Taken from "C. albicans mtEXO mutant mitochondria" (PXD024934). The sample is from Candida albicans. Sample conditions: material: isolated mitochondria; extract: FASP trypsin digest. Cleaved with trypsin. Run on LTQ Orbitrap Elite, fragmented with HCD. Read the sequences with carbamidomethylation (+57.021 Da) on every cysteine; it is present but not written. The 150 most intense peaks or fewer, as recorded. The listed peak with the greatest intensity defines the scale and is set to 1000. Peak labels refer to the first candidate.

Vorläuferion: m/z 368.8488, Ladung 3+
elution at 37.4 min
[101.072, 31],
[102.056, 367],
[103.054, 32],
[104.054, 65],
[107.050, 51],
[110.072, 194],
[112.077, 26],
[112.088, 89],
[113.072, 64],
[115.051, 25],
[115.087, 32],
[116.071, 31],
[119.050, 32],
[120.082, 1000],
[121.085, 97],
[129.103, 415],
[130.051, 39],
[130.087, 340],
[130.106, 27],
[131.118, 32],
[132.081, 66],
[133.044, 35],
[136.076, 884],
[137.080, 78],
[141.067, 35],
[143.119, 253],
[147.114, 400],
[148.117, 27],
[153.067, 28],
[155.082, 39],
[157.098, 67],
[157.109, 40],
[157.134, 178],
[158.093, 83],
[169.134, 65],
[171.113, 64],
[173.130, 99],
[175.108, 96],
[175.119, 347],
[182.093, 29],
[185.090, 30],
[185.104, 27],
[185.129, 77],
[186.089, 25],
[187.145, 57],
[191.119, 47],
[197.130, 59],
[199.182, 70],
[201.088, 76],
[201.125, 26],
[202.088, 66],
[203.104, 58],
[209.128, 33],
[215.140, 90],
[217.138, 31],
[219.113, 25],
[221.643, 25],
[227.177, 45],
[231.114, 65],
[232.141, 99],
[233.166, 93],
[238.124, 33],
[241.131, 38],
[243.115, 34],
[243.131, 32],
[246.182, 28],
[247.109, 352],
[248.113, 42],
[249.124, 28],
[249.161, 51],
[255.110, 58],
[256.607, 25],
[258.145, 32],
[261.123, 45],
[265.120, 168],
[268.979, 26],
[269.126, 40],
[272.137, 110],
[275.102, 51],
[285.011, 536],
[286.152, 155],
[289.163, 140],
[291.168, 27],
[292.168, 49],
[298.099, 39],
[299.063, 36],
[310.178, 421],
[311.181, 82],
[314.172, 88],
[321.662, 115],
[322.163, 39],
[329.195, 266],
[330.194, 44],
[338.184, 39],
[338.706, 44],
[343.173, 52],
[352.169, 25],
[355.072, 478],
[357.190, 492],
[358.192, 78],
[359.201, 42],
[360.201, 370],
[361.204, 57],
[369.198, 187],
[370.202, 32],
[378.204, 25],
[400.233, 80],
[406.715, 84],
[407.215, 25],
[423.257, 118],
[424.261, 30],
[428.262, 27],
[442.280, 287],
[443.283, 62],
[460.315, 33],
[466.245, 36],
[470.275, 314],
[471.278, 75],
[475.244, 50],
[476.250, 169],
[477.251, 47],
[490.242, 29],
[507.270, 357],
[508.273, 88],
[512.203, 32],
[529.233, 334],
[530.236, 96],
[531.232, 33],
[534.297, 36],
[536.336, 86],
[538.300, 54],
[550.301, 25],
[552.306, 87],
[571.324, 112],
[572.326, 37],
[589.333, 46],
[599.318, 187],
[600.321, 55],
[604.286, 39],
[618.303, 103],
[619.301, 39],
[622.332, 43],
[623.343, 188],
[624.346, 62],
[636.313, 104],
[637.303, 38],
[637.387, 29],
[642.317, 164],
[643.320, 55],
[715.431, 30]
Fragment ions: 102.056 is a1 | 110.072 is imm. H | 112.088 is imm. R-NH3 | 133.044 is imm. C(cam) | 136.076 is imm. Y | 137.080 is imm. Y isotope | 157.109 is y1-H2O | 158.093 is y1-NH3 | 175.119 is y1 | 185.104 is y3 2+ | 232.141 is y2 | 256.607 is y4-NH3 2+ | 265.120 is y4 2+ | 275.102 is b2-H2O | 321.662 is y5 2+ | 322.163 is y5 2+ isotope | 378.204 is y6 2+ | 406.715 is y7 2+ | 407.215 is y7 2+ isotope | 512.203 is y4-NH3 | 529.233 is y4 | 530.236 is y4 isotope | 642.317 is y5 | 643.320 is y5 isotope
Interpretation: EYGLICHGR [0.99]
Formula: C47H73N15O14S | Calculated monoisotopic mass: 1103.5182 Da | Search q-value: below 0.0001
Probable second peptide in the scan: REAIEFANR, charge 3, m/z 369.20; its peaks: 286.152 is b2 | 289.163 is y2 | 357.190 is b3 | 360.201 is y3 | 470.275 is b4 | 507.270 is y4 | 599.318 is b5 | 636.313 is y5